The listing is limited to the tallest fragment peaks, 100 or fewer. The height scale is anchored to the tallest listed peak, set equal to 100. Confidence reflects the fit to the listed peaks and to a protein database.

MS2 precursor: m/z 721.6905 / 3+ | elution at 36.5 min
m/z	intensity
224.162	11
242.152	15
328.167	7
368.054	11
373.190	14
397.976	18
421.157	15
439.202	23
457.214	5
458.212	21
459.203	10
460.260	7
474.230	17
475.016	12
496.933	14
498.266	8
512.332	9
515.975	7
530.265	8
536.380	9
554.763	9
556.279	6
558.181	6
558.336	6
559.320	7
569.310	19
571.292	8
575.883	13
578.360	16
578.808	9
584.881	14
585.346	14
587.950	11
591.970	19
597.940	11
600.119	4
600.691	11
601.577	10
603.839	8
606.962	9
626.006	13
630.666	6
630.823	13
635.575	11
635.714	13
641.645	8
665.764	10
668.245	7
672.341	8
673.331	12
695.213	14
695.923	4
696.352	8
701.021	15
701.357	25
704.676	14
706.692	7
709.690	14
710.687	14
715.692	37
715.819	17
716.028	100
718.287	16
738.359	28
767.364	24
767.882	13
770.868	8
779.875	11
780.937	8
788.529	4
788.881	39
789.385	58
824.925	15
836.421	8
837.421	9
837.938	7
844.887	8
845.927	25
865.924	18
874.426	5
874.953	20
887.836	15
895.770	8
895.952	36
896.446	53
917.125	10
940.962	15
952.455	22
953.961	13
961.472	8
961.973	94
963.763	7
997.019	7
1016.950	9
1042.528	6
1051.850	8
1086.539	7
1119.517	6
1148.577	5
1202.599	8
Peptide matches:
1) QLMTLTSELSQARDENK[+43.0058]R, 0.40
Matched peaks: y3 = 460.260; y8++ = 530.265; y12++ = 738.359; y13++ = 788.881; y15++ = 895.952; y16++ = 961.472; b2 = 242.152; b3 = 373.190; b4 = 474.230; y4-H2O = 571.292; y13-H2O++ = 779.875; y14-H2O++ = 836.421; y16-H2O++ = 952.455; b4-NH3 = 457.214; b5-H2O = 569.310; b10-H2O = 1086.539; prec-H2O+++ = 715.692; prec-NH3+++ = 716.028; y13++ iso1 = 789.385; y15++ iso1 = 896.446

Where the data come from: Protease: trypsin. Instrument of acquisition: maXis.